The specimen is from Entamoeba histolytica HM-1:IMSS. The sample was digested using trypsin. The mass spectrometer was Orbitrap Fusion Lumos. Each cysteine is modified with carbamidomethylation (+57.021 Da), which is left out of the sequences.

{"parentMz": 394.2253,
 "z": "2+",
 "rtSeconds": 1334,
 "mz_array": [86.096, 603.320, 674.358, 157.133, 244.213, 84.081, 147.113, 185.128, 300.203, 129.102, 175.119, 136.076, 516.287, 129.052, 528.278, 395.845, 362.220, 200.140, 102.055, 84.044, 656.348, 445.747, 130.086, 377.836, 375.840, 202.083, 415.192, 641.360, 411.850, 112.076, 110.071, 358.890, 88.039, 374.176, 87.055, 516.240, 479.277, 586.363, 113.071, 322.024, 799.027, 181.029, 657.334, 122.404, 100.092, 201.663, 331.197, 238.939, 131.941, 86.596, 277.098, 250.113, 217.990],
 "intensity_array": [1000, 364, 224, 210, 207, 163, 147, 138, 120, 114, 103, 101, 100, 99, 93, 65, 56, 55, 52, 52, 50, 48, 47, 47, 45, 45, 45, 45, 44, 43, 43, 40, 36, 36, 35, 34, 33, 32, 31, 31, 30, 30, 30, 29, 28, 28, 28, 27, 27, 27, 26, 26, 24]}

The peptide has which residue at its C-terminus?
R = arginine.

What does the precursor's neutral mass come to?
786.436 Da, obtained as 2 × (m/z − 1.00728).

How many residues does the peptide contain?
Residue count: 7.

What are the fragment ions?
  175.119 y1
  516.287 y4
  603.320 y5
  674.358 y6
  185.128 b2
  656.348 y6-H2O
  657.334 y6-NH3
  157.133 a2
  202.083 SN internal
  86.096 immonium L/I
  87.055 immonium N

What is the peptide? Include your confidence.
LASNINR - 95%

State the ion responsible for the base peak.
m/z 86.096 is assigned as immonium L/I, that is, the immonium ion of leucine or isoleucine.

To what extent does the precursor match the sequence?
Theoretical m/z = 394.2247, thus error = +1.6 ppm.

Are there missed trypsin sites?
Missed sites: 0.

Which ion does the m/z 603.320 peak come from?
m/z 603.320 is y5: the last 5 residues (SNINR), charge 1+.